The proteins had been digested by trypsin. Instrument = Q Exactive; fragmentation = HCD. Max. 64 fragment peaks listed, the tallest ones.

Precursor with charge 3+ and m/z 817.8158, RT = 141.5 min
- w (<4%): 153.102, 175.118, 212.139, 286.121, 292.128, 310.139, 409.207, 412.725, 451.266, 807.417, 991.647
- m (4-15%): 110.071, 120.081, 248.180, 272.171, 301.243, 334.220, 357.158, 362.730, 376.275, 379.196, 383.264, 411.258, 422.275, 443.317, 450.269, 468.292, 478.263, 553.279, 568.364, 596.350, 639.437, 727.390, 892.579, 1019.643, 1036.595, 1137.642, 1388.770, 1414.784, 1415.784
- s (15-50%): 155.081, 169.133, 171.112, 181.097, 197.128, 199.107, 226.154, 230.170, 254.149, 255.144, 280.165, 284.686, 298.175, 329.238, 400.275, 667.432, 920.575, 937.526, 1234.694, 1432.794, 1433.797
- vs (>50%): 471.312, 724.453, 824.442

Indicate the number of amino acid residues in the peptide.
The peptide has 23 residues.

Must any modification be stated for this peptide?
Modified: yes (a TMT 6/10/11-plex tag on the N-terminus).

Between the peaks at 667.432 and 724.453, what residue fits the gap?
gap=57.021; residue=glycine (G); residue mass=57.021

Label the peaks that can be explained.
175.118 = y1; 272.171 = y2; 468.292 = y4; 596.350 = y6; 727.390 = y7; 824.442 = y8; 412.725 = y8^2; 937.526 = y9; 1036.595 = y10; 1137.642 = y11; 1234.694 = y12; 1432.794 = y14; 329.238 = b1; 400.275 = b2; 471.312 = b3; 568.364 = b4; 667.432 = b5; 724.453 = b6; 920.575 = b8; 1019.643 = b9; 255.144 = y2-NH3; 451.266 = y4-NH3; 807.417 = y8-NH3; 1414.784 = y14-H2O; 301.243 = a1; 443.317 = a3; 639.437 = a5; 892.579 = a8; 991.647 = a9; 155.081 = internal GP; 169.133 = internal PV-CO; 171.112 = internal PT-CO; 181.097 = internal PT-H2O; 197.128 = internal PV; 199.107 = internal PT; 254.149 = internal PVG; 280.165 = internal VPT-H2O; 286.121 = internal PMG; 298.175 = internal VPT; 357.158 = internal PMGA; 411.258 = internal PTVL; 450.269 = internal PVGPV; 553.279 = internal PMGAPV; 230.170 = whole tag; 1415.784 = y14-H2O M+1; 1433.797 = y14 M+1

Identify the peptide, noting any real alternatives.
(+229.16)-VAAPVGPVVPTPTVLPMGAPVPR - secure